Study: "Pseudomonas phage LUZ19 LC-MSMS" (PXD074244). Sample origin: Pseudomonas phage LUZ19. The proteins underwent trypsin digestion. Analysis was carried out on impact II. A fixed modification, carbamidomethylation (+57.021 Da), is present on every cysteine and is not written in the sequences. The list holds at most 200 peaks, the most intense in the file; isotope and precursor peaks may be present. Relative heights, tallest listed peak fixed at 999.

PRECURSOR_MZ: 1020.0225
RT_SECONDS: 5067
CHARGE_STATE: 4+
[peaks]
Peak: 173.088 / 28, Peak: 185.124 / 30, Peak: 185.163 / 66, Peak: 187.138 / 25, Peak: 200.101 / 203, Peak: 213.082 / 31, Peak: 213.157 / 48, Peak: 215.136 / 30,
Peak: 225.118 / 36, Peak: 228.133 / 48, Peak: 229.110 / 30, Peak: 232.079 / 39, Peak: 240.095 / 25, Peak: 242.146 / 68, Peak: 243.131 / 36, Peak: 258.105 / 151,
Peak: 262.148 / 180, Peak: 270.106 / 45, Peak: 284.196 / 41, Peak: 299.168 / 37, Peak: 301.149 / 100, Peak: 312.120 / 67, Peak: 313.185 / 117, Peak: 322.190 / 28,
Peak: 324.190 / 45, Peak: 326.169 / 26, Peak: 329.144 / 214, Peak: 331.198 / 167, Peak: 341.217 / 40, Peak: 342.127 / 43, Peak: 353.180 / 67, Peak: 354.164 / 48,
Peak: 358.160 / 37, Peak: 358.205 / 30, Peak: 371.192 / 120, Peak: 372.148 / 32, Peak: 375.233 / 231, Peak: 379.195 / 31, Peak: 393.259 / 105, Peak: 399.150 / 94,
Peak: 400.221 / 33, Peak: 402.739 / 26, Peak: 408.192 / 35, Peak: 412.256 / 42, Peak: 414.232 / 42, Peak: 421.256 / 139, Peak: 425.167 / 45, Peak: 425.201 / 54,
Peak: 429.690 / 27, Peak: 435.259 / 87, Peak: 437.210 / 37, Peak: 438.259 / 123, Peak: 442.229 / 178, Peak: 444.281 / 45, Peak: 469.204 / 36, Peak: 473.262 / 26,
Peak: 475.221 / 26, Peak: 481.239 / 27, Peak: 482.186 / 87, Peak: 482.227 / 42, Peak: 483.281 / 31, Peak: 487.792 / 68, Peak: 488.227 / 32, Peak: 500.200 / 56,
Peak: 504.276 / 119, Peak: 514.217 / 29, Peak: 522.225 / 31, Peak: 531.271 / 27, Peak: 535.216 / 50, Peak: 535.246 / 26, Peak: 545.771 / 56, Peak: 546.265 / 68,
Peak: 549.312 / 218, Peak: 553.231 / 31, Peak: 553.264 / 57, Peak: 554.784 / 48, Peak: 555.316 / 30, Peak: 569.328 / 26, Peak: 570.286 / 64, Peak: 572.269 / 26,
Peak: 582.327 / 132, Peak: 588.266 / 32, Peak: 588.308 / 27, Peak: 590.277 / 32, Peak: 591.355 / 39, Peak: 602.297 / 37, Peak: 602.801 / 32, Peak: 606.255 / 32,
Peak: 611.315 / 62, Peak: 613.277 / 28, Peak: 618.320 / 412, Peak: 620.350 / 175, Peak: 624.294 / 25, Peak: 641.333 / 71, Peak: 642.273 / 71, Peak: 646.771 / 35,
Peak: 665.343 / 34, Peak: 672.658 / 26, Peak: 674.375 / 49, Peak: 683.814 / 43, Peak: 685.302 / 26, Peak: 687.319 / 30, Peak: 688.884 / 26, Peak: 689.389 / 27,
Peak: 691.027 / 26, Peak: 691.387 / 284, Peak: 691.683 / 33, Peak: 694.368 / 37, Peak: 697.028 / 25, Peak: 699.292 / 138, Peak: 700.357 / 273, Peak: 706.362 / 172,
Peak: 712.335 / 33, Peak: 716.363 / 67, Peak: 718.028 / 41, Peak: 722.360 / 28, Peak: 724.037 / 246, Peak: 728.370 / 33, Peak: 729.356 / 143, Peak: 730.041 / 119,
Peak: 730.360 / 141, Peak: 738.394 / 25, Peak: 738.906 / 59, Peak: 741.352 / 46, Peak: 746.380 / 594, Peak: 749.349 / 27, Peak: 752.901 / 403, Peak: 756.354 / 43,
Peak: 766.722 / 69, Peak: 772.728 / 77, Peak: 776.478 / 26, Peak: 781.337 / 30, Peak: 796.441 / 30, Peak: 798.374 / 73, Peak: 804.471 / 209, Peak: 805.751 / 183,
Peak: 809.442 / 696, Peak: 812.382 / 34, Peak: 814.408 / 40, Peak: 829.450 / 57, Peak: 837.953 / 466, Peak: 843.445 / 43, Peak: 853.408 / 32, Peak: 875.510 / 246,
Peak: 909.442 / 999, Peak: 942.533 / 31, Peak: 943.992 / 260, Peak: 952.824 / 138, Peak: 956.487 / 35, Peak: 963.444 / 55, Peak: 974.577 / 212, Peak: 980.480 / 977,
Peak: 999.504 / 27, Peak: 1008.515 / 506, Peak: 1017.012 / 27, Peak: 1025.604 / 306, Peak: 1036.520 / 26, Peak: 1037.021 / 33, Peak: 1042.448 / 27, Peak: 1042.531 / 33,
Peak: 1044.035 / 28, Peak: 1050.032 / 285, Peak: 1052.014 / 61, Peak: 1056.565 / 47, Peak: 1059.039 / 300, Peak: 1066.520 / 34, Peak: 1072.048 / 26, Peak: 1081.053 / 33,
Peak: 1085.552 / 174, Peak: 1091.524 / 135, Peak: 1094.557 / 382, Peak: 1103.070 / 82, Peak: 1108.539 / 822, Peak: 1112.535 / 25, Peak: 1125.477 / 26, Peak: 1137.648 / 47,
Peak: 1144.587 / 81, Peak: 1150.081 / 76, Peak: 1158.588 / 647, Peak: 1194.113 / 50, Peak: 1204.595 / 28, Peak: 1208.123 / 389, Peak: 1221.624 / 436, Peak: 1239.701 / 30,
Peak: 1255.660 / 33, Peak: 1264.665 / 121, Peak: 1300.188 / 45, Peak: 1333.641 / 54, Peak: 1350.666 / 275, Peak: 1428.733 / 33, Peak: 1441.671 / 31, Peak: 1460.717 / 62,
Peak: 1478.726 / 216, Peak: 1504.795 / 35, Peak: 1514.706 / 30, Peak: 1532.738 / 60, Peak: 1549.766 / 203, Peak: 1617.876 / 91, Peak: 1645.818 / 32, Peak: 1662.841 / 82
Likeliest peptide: VIAHQAALAVYTHEIGPDETAQVIAQELQAYQNELSR (confidence 99%)
Mods: none; Calculated mass: 4076.0603 Da; Source protein: Tail tubular protein A (gp33, A9J7B9); Location: 123-159; Protein's organism: Pseudomonas phage
Peak identities: 262.148 y2, 375.233 y3, 504.276 y4, 618.320 y5, 746.380 y6, 909.442 y7, 980.480 y8, 1108.539 y9, 1221.624 y10, 611.315 y10^2+, 1350.666 y11, 1478.726 y12, 1549.766 y13, 1662.841 y14, 284.196 b3, 421.256 b4, 549.312 b5, 620.350 b6, 691.387 b7, 804.471 b8, 402.739 b8^2+, 875.510 b9, 438.259 b9^2+, 974.577 b10, 487.792 b10^2+, 1137.648 b11, 569.328 b11^2+, 1504.795 b14, 752.901 b14^2+, 1617.876 b15, 809.442 b15^2+, 837.953 b16^2+, 943.992 b18^2+, 1008.515 b19^2+, 1059.039 b20^2+, 706.362 b20^3+, 1094.557 b21^2+, 730.041 b21^3+, 1158.588 b22^2+, 772.728 b22^3+, 1208.123 b23^2+, 805.751 b23^3+, 1264.665 b24^2+, 843.445 b24^3+, 1300.188 b25^2+, 1428.733 b27^2+, 952.824 b27^3+, 358.205 y3-NH3, 301.149 y5-NH3^2+, 728.370 y6-H2O, 729.356 y6-NH3, 482.227 y8-NH3^2+, 545.771 y9-H2O^2+, 546.265 y9-NH3^2+, 1204.595 y10-NH3, 1333.641 y11-NH3, 1460.717 y12-H2O, 1532.738 y13-NH3, 1645.818 y14-NH3, 999.504 b19-H2O^2+, 1050.032 b20-H2O^2+, 1085.552 b21-H2O^2+, 1150.081 b22-NH3^2+, 1255.660 b24-H2O^2+, 185.163 a2, 393.259 a4, 776.478 a8, 228.133 QV internal, 313.185 IAQ internal, 322.190 IAH internal, 329.144 AQE internal, 341.217 QVI internal, 353.180 QEL-H2O internal, 371.192 QEL internal, 399.150 GPDE internal, 400.221 TAQV internal, 412.256 AQVI internal, 442.229 IAQE internal, 481.239 THEI internal, 514.217 PDETA internal, 535.216 YQNE internal, 642.273 PDETAQ internal